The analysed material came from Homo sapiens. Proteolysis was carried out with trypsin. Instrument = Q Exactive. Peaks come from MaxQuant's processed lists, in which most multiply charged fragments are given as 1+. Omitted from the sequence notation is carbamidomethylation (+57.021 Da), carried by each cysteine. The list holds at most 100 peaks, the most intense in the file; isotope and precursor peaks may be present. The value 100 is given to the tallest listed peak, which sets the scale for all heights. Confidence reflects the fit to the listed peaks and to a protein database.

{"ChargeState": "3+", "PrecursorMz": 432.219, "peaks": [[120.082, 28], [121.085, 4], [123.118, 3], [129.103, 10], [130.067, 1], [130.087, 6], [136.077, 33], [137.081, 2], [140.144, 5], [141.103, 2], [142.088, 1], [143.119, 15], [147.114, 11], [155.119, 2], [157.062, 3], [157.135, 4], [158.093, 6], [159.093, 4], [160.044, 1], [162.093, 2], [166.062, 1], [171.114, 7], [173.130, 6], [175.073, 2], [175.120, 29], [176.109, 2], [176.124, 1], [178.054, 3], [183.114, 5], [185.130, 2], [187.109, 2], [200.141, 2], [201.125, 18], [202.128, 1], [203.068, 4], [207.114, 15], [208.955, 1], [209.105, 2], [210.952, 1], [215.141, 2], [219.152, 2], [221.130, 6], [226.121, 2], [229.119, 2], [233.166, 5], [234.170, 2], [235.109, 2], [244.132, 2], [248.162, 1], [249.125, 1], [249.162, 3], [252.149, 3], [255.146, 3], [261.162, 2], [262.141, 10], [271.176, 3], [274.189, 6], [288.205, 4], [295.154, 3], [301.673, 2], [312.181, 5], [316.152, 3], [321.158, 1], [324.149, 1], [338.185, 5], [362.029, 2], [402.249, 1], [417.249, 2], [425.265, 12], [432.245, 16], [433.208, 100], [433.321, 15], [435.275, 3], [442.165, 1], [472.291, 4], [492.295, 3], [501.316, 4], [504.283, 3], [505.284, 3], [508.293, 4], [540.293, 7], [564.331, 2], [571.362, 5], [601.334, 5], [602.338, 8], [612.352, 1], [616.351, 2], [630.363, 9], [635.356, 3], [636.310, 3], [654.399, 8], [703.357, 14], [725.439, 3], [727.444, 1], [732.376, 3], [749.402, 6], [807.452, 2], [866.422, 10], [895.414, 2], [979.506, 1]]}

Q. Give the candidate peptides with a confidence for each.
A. LSDLYYDIHR [99%]

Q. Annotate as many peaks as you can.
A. 136.077 -> Y immonium, 137.081 -> Y immonium isotope, 158.093 -> y1-17, 173.130 -> a2, 175.120 -> y1, 176.124 -> y1 isotope, 183.114 -> b2-18, 201.125 -> b2, 202.128 -> b2 isotope, 295.154 -> y2-17, 312.181 -> y2, 316.152 -> b3, 425.265 -> y3, 442.165 -> internal YYD, 540.293 -> y4, 703.357 -> y5, 866.422 -> y6, 979.506 -> y7

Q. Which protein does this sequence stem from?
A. Dedicator of cytokinesis protein 10 (DOCK10, Q96BY6), residues 1849 to 1858.

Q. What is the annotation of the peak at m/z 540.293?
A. It is y4 at m/z 540.293: the last 4 residues (DIHR), charge 1+.

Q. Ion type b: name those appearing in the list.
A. b2 and b3.

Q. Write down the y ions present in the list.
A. y1, y2, y3, y4, y5, y6 and y7.